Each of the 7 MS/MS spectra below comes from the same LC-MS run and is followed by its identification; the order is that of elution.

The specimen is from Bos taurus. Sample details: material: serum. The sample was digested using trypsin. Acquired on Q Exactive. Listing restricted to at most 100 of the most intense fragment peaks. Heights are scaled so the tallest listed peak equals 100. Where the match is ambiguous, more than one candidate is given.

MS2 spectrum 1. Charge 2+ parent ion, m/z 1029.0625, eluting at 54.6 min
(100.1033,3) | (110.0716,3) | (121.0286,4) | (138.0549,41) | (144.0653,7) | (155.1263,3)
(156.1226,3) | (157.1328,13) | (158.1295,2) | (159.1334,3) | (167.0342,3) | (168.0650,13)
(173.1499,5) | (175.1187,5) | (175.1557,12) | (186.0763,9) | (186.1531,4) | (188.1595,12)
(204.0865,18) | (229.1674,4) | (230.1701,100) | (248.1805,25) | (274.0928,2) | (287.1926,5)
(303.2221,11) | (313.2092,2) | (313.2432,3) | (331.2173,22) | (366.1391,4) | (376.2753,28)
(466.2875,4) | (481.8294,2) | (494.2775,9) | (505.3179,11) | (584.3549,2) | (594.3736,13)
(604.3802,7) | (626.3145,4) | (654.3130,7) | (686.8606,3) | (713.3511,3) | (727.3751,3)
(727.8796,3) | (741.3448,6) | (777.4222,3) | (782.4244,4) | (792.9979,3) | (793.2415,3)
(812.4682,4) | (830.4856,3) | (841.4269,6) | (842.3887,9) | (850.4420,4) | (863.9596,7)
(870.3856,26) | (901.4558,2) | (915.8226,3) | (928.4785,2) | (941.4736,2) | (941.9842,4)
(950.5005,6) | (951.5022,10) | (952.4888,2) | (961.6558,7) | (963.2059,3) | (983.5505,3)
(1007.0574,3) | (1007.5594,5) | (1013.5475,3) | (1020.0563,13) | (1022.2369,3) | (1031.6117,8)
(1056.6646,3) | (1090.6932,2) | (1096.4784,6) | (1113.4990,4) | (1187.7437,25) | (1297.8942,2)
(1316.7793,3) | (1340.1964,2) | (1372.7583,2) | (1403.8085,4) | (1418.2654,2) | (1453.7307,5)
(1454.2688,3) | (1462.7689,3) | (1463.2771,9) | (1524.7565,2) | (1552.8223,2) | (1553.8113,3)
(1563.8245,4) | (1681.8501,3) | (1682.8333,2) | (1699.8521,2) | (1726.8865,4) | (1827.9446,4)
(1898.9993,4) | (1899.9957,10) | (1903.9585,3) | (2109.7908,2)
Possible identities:
1) (tmt)-TYC(cam)SEPEK(tmt)VEK(tmt) - 0.99
Error: -0.7 ppm | Protein: ferroxidase (CP, A0A3Q1NJB1) | Neutral mass: 2056.110 Da
Ions assigned: y1 376.2753, y2 505.3179, y3 604.3802, y4 961.6558, y5 1090.6932, y6 1187.7437, y6^2+ 594.3736, y7 1316.7793, y8 1403.8085, y9 1563.8245, y9^2+ 782.4244, y10 1726.8865, y10^2+ 863.9596, b1 331.2173, b2 494.2775, b3 654.3130, b4 741.3448, b5 870.3856, b7 1096.4784, b8 1453.7307, b8^2+ 727.3751, b9 1552.8223, b10 1681.8501, b10^2+ 841.4269, a1 303.2221, a2 466.2875, a3 626.3145, a4 713.3511, a5 842.3887, p-18^2+ 1020.0563, internal PEK(tmt)VE 812.4682, whole tag 230.1701, b8^2+ iso1 727.8796

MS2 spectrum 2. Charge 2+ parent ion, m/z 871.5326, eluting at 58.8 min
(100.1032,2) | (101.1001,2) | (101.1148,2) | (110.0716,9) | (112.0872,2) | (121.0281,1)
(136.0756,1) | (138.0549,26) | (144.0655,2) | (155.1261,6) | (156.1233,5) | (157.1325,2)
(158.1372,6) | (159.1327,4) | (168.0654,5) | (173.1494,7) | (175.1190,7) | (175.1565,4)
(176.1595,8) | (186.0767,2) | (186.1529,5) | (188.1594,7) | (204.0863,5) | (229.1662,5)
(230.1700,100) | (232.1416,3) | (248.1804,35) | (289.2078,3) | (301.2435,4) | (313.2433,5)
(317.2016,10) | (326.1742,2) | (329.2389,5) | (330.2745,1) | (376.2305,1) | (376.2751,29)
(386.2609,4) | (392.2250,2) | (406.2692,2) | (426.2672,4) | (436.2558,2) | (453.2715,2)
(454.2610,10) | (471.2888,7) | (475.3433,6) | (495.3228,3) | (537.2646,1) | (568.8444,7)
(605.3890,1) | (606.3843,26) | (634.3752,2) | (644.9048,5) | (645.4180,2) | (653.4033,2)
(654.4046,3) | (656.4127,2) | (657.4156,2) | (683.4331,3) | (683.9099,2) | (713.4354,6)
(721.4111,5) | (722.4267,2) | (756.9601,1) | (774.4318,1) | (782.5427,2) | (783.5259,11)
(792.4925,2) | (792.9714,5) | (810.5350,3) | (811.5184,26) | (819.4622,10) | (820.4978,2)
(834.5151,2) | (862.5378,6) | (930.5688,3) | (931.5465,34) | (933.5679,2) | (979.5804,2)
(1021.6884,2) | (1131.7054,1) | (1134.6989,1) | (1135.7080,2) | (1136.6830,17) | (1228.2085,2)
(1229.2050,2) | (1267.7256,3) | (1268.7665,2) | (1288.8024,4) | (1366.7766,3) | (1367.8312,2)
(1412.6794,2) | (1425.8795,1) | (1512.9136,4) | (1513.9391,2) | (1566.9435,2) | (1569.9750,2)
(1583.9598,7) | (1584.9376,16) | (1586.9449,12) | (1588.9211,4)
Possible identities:
1) (tmt)-SHK(tmt)PLDMVK(tmt) - 0.99
Error: -1.3 ppm | Neutral mass: 1741.051 Da
Ions assigned: y1 376.2751, y2 475.3433, y3 606.3843, y4 721.4111, y6 931.5465, y7 1288.8024, y7^2+ 644.9048, y8^2+ 713.4354, b1 317.2016, b2 454.2610, b3 811.5184, b6 1136.6830, b6^2+ 568.8444, b7 1267.7256, a1 289.2078, a2 426.2672, a3 783.5259, internal K(tmt)PLD 683.4331, Imm-H 110.0716, whole tag 230.1700

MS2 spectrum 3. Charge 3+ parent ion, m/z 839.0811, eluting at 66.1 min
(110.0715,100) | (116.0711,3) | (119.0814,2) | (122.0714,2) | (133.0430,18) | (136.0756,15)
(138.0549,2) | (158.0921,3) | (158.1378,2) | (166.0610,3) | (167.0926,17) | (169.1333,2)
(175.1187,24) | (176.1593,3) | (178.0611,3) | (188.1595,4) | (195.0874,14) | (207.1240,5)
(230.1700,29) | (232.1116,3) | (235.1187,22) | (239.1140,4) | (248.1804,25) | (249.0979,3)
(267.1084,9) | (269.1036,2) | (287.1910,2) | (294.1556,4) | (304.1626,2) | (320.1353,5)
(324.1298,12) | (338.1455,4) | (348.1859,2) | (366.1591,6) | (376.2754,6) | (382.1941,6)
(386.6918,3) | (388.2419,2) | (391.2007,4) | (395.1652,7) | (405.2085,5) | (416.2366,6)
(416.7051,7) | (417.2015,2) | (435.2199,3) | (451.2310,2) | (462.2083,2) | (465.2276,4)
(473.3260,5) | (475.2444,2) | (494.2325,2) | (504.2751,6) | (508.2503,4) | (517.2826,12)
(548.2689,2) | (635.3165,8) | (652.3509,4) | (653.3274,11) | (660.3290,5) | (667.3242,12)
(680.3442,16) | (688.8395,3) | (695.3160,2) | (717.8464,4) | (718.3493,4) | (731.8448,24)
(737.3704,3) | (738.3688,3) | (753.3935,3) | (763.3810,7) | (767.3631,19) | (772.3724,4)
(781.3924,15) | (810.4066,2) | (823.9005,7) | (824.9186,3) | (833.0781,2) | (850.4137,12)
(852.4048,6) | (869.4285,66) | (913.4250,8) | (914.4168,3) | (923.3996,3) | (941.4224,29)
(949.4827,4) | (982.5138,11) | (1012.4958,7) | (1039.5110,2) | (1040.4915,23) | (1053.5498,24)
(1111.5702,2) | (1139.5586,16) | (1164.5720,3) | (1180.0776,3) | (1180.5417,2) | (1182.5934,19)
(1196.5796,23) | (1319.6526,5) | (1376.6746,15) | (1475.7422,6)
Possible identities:
1) (tmt)-GETYTC(cam)VVGHEALPHMVTER - 0.99
Error: +0.7 ppm | Neutral mass: 2514.221 Da
Ions assigned: y1 175.1187, y2 304.1626, y3 405.2085, y4 504.2751, y5 635.3165, y6 772.3724, y6^2+ 386.6918, y7 869.4285, y7^2+ 435.2199, y8 982.5138, y9 1053.5498, y10 1182.5934, y11 1319.6526, y11^2+ 660.3290, y12 1376.6746, y12^2+ 688.8395, y13 1475.7422, y13^2+ 738.3688, b1 287.1910, b2 416.2366, b3 517.2826, b4 680.3442, b5 781.3924, b6 941.4224, b7 1040.4915, b8 1139.5586, b9 1196.5796, b10^2+ 667.3242, b11^2+ 731.8448, b12^2+ 767.3631, b13^2+ 823.9005, y1-17 158.0921, y7-17 852.4048, y10-18 1164.5720, b5-18 763.3810, a2 388.2419, a4 652.3509, a5 753.3935, a6 913.4250, a7 1012.4958, a8 1111.5702, p-18^3+ 833.0781, internal GH-28 167.0926, internal GH 195.0874, internal PH-28 207.1240, internal PH 235.1187, internal HE-28 239.1140, internal HE-18 249.0979, internal HE 267.1084, internal VGH 294.1556, internal HEA-18 320.1353, internal GHE 324.1298, internal HEA 338.1455, internal PHM 366.1591, internal GHEA 395.1652, internal HEAL 451.2310, internal PHMV 465.2276, internal PHMVTE 695.3160, Imm-H 110.0715, Imm-C(cam) 133.0430, Imm-Y 136.0756, whole tag 230.1700

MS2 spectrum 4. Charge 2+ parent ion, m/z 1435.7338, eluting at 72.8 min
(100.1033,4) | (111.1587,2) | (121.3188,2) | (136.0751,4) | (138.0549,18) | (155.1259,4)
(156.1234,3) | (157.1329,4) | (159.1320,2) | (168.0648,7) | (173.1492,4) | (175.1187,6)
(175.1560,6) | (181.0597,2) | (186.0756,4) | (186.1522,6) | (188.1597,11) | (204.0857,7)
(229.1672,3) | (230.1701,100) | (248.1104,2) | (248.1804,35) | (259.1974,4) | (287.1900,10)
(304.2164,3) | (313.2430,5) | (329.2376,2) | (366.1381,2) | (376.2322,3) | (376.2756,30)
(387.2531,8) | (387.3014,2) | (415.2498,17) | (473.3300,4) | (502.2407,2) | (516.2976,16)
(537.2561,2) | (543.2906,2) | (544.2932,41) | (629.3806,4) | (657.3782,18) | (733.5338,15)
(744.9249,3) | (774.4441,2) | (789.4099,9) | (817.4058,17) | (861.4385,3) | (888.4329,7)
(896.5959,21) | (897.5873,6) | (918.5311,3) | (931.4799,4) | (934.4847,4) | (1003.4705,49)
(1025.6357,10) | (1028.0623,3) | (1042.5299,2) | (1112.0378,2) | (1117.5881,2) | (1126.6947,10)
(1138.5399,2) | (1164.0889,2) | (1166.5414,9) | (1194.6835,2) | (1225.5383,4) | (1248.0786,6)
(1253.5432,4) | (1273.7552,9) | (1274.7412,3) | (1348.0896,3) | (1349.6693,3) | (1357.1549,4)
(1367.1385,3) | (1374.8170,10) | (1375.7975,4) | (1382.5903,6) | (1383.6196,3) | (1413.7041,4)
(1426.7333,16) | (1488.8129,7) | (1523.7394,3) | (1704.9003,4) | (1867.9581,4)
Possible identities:
1) (tmt)-GQELC(cam)ADYSENTFTEYK(tmt)K(tmt) - 0.99
Error: +4.1 ppm | Neutral mass: 2869.453 Da
Ions assigned: y1 376.2756, y2 733.5338, y3 896.5959, y4 1025.6357, y5 1126.6947, y6 1273.7552, y7 1374.8170, y10 1704.9003, y11 1867.9581, y11^2+ 934.4847, y15^2+ 1164.0889, b1 287.1900, b2 415.2498, b3 544.2932, b4 657.3782, b5 817.4058, b6 888.4329, b7 1003.4705, b8 1166.5414, b9 1253.5432, b10 1382.5903, b17^2+ 1248.0786, a1 259.1974, a2 387.2531, a3 516.2976, a4 629.3806, a5 789.4099, a8 1138.5399, p-18^2+ 1426.7333, Imm-Y 136.0751, whole tag 230.1701

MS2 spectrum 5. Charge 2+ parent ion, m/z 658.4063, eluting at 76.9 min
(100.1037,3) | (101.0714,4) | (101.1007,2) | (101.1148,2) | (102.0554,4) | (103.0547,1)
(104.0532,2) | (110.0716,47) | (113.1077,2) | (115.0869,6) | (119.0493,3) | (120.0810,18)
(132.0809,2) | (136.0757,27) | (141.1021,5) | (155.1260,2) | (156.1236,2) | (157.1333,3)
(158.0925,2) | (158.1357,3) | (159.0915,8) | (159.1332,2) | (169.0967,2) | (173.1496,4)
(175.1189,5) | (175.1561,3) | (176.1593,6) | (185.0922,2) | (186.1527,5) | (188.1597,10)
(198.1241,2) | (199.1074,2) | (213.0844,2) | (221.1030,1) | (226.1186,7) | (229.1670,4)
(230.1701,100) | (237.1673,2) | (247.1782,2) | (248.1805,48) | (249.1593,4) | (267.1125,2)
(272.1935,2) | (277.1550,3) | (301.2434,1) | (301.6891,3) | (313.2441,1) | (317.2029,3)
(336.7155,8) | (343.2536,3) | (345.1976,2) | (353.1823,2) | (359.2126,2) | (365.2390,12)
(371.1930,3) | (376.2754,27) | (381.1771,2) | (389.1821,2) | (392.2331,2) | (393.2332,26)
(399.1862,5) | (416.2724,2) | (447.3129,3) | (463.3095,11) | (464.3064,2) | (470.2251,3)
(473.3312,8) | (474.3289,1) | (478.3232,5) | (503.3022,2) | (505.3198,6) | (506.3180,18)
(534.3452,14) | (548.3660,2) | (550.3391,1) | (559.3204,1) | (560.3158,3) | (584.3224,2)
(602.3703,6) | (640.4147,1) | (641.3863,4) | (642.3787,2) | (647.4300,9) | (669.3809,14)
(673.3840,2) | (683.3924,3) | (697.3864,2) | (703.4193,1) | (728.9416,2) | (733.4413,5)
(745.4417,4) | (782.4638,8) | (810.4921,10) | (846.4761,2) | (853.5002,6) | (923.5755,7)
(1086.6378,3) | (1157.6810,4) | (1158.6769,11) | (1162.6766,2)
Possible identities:
1) (tmt)-YLYLASK(tmt) - 0.99
Error: +2.1 ppm | Neutral mass: 1314.798 Da
Ions assigned: y1 376.2754, y2 463.3095, y3 534.3452, y4 647.4300, y5 810.4921, y6 923.5755, b1 393.2332, b2 506.3180, b3 669.3809, b4 782.4638, b5 853.5002, a1 365.2390, a2 478.3232, a3 641.3863, Imm-Y 136.0757, whole tag 230.1701

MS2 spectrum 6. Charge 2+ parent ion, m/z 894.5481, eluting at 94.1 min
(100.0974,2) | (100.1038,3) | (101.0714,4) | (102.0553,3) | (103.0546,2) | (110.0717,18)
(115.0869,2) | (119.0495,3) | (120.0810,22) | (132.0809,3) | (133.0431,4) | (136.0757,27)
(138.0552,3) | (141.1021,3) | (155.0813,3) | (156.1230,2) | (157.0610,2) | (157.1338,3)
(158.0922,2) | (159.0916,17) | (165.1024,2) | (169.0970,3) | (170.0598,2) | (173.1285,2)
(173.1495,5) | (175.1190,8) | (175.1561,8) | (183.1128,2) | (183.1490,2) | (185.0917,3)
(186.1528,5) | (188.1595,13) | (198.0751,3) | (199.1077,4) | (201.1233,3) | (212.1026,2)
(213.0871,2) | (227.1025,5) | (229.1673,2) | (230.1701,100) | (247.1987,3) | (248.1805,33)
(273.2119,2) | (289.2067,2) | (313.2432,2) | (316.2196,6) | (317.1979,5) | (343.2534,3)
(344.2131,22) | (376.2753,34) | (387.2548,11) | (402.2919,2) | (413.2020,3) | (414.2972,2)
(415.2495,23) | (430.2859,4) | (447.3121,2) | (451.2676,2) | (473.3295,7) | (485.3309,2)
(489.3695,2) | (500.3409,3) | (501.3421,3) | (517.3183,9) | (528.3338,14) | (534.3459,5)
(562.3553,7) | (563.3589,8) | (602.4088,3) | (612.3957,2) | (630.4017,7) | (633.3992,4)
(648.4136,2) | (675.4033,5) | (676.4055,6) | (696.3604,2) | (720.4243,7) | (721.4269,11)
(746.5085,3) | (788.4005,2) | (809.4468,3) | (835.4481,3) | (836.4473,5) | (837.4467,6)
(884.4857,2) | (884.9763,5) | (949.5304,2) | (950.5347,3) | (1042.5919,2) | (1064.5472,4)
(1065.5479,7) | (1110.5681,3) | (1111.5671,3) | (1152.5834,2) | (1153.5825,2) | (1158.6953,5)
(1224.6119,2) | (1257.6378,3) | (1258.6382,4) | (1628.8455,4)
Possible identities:
1) (tmt)-SISLPSLDLVSAK(tmt) - 0.90
Error: +0.4 ppm | Protein: Apolipoprotein B (APOB, E1BNR0) | Neutral mass: 1787.082 Da
Ions assigned: y1 376.2753, y2 447.3121, y3 534.3459, y9 1158.6953, b1 317.1979, b2 430.2859, b3 517.3183, b4 630.4017, b8 1042.5919, b4-18 612.3957, a1 289.2067, a2 402.2919, a4 602.4088, whole tag 230.1701

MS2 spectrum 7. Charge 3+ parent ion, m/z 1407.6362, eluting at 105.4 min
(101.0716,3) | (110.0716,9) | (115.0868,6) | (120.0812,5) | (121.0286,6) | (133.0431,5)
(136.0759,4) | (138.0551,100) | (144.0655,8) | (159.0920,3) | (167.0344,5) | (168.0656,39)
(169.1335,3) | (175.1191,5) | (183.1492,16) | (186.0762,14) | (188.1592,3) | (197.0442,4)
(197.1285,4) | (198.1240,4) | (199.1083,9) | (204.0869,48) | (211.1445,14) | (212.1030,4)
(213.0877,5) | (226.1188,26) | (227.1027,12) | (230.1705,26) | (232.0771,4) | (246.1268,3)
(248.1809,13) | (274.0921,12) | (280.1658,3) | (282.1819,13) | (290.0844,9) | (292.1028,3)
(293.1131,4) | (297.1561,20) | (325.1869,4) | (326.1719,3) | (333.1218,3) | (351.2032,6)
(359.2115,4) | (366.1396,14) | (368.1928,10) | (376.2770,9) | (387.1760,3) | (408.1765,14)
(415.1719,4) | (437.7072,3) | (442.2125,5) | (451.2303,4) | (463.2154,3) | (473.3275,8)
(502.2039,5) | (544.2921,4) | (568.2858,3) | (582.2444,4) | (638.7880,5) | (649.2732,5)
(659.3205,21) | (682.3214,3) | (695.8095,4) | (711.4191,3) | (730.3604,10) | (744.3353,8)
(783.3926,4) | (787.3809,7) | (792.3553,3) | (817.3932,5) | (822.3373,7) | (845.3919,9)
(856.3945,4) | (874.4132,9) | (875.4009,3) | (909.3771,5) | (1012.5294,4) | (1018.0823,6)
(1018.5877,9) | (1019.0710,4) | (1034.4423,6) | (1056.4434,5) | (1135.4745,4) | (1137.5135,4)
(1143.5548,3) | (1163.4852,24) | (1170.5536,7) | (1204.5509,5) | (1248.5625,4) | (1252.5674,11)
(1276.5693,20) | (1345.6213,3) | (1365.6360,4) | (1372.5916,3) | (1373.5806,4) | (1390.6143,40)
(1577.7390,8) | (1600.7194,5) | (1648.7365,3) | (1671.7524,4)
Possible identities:
1) (tmt)-EGQDAGSC(cam)EINPLAC(cam)LPQAATC(cam)APDLPVFSHGGYPEY - 0.90
Error: -6.2 ppm | Neutral mass: 4219.887 Da
Ions assigned: y3 408.1765, y7 822.3373, y8 909.3771, y9 1056.4434, y11 1252.5674, y12 1365.6360, y14 1577.7390, b1 359.2115, b3 544.2921, b4 659.3205, b5 730.3604, b6 787.3809, b7 874.4132, b8 1034.4423, b9 1163.4852, b10 1276.5693, b11 1390.6143, y2-18 293.1131, y10-18 1137.5135, b7-18 856.3945, b11-18 1372.5916, b11-17 1373.5806, internal PLA 282.1819, internal PQA 297.1561, internal INP 325.1869, internal PDL 326.1719, internal ATC(cam) 333.1218, internal PQAA 368.1928, internal HGGY 415.1719, internal PLAC(cam) 442.2125, internal PVFSH 568.2858, Imm-Q 101.0716, Imm-H 110.0716, Imm-F 120.0812, Imm-C(cam) 133.0431, Imm-Y 136.0759, whole tag 230.1705